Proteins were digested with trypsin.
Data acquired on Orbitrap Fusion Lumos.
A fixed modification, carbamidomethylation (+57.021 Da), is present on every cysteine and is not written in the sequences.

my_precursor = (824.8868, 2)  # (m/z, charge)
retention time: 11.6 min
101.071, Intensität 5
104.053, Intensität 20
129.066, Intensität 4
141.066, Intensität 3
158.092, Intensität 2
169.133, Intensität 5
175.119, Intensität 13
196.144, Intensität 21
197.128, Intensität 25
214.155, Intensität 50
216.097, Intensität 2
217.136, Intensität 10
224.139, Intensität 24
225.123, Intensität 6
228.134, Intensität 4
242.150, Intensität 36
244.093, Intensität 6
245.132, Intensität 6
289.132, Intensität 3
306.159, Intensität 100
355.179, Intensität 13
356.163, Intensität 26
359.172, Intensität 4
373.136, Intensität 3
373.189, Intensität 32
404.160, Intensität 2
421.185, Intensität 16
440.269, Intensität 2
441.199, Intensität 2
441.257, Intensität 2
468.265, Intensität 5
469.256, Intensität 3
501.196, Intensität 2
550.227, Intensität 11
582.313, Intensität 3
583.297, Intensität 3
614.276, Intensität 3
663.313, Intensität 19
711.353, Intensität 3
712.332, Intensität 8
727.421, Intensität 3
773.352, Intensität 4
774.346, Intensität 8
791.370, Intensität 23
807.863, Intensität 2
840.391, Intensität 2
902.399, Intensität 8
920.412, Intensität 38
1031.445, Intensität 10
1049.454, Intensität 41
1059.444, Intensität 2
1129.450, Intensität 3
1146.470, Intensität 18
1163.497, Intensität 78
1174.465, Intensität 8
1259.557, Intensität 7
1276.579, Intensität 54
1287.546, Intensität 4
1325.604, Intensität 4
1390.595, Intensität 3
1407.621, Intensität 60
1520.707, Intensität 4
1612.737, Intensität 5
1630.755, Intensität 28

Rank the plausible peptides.
QLMLNEEQLEDMR
Confidence in the match: very high, 99%
Alternative assignments: none in contention

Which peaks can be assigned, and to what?
a1 (101.071), imm. M (104.053), y1-NH3 (158.092), y1 (175.119), a2 (214.155), internal NE-CO (216.097), internal LM-CO (217.136), b2-H2O (224.139), b2-NH3 (225.123), internal LN (228.134), b2 (242.150), internal NE (244.093), internal LM (245.132), y2-NH3 (289.132), y2 (306.159), b3-H2O (355.179), b3-NH3 (356.163), internal MLN (359.172), internal NEE (373.136), b3 (373.189), y3-NH3 (404.160), y3 (421.185), b4-H2O (468.265), internal NEEQ (501.196), y4 (550.227), y5 (663.313), b6-H2O (711.353), b6-NH3 (712.332), y6-H2O (773.352), y6-NH3 (774.346), y6 (791.370), b7-H2O (840.391), y7-H2O (902.399), y7 (920.412), y8-H2O (1031.445), y8 (1049.454), y9-NH3 (1146.470), y9 (1163.497), y10-NH3 (1259.557), y10 (1276.579), b11-H2O (1325.604), y11-NH3 (1390.595), y11 (1407.621), y12 (1520.707)